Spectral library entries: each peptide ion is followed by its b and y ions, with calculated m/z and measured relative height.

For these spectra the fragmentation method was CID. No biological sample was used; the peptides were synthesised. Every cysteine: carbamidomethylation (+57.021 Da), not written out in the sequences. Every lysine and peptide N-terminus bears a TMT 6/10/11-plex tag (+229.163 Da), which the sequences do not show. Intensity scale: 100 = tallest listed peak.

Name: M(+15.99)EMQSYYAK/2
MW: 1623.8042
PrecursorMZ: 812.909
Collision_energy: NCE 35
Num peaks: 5
376.2757 100 y1
447.3128 100 y2
610.3762 100 y3
860.4716 100 y5
1119.5706 100 y7

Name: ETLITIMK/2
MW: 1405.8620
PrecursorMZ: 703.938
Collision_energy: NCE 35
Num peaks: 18
359.2128 34 b1
361.2276 1 y4++
376.2757 64 y1
417.7697 3 y5++
460.2605 27 b2
474.3117 12 y6++
507.3162 57 y2
524.8355 16 y7++
573.3445 55 b3
620.4003 29 y3
686.4286 100 b4
721.4479 91 y4
787.4763 32 b5
834.5320 47 y5
900.5604 26 b6
947.6161 19 y6
1031.6008 39 b7
1048.6638 37 y7

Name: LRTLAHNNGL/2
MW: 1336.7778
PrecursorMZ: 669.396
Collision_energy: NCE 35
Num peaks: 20
343.2543 4 b1
369.6983 2 y7++
392.7657 1 b5++
417.2092 4 y4
461.2952 25 b6++
498.2727 2 y9++
499.3554 5 b2
518.3167 46 b7++
554.2681 18 y5
575.3381 73 b8++
600.4031 3 b3
603.8489 100 b9++
625.3052 20 y6
713.4871 12 b4
738.3893 4 y7
784.5242 23 b5
839.4370 2 y8
921.5831 23 b6
995.5381 5 y9
1035.6261 3 b7

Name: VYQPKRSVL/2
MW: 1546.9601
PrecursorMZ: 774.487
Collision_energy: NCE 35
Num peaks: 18
231.1703 1 y2
329.2386 24 b1
464.8107 5 y6++
474.3035 5 y4
492.3019 20 b2
528.8400 5 y7++
537.8392 2 b5++
610.3716 18 y8++
615.8898 34 b6++
620.3605 37 b3
659.4058 34 b7++
708.9400 100 b8++
717.4133 89 b4
831.5613 4 y5
928.6141 49 y6
1056.6727 15 y7
1074.6711 4 b5
1219.7361 42 y8

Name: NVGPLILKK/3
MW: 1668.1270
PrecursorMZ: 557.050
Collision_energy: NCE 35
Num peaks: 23
188.6415 4 y1++
344.2131 50 b1
367.2704 16 y2++
376.2757 37 y1
423.8125 50 y3++
443.2816 42 b2
480.3545 37 y4++
500.3030 35 b3
536.8965 5 y5++
585.4229 40 y6++
597.3558 1 b4
613.9337 100 y7++
647.4366 26 b8++
663.4679 48 y8++
710.4398 26 b5
733.5336 25 y2
823.5239 19 b6
846.6177 24 y3
936.6080 7 b7
959.7018 7 y4
1072.7858 7 y5
1169.8386 5 y6
1226.8601 3 y7